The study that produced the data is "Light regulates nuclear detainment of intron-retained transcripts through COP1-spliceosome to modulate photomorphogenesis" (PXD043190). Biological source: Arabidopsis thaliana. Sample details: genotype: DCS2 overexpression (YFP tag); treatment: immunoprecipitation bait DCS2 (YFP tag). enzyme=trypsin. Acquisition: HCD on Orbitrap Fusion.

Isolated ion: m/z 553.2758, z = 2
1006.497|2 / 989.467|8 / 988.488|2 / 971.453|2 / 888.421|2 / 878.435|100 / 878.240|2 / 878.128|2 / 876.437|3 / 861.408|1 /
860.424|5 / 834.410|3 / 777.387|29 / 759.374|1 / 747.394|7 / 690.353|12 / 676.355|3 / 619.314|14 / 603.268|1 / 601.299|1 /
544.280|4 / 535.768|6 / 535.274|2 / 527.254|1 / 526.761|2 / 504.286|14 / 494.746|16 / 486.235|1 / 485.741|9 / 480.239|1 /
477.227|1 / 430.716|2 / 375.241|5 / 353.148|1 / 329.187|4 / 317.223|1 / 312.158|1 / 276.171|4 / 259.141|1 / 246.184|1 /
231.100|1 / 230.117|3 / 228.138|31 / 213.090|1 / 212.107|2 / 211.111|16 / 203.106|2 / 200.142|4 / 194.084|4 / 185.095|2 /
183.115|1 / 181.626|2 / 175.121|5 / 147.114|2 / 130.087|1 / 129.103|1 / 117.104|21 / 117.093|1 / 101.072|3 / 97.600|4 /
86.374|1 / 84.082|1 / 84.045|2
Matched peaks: 84.05 is immonium E-H2O, 101.07 is immonium Q, 175.12 is y1, 200.14 is a2, 211.11 is b2-NH3, 212.11 is QT-H2O internal, 228.14 is b2, 230.12 is QT internal, 259.14 is y2-NH3, 276.17 is y2, 312.16 is b3-NH3, 329.19 is b3, 375.24 is y3, 430.72 is y8-H2O++, 494.75 is y9-H2O++, 504.29 is y4, 544.28 is precursor-H2O++, 601.30 is y5-H2O, 619.31 is y5, 690.35 is y6, 759.37 is y7-H2O, 777.39 is y7, 860.42 is y8-H2O, 861.41 is y8-NH3, 878.44 is y8, 988.49 is y9-H2O, 989.47 is y9-NH3, 1006.50 is y9
What it could be:
  VQTSADEVTR 99%
Theoretical neutral mass: 1104.5411 Da; Mass error: -3.7 ppm; Share of listed intensity explained: 75%; Cleavages seen: 9 of 9; Observed mass: 1104.537 Da